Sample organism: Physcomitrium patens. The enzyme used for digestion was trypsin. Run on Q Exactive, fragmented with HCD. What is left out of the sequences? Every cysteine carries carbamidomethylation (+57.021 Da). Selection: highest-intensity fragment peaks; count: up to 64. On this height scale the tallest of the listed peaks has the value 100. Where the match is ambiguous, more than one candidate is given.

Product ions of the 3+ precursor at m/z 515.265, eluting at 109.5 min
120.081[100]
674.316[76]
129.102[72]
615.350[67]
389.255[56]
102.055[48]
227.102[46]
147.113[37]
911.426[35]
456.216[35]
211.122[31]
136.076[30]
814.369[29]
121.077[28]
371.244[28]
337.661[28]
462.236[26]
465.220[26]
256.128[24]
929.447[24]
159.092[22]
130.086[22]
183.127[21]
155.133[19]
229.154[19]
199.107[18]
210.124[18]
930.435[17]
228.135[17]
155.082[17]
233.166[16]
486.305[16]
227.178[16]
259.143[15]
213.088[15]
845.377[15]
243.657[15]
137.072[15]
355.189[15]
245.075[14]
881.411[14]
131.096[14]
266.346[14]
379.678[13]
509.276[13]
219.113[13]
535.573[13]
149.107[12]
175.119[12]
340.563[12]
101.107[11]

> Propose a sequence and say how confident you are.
{"KFIPEPGTPDWEK": "99%"}

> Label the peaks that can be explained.
147.113	y1
462.236	y3
674.316	y5
337.661	y5^2
929.447	y8
465.220	y8^2
389.255	b3
486.305	b4
243.657	b4^2
615.350	b5
129.102	y1-H2O
130.086	y1-NH3
814.369	y7-H2O
911.426	y8-H2O
456.216	y8-H2O^2
259.143	b2-NH3
371.244	b3-H2O
101.107	a1
155.082	int PG
199.107	int TP
213.088	int PD
227.102	int PE
256.128	int PGT
102.055	imm(E)
120.081	imm(F)
159.092	imm(W)

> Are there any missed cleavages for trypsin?
No cut occurred after K1, so the count is 1.

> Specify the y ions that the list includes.
y1, y3, y5 and y8.

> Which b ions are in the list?
b3, b4 and b5.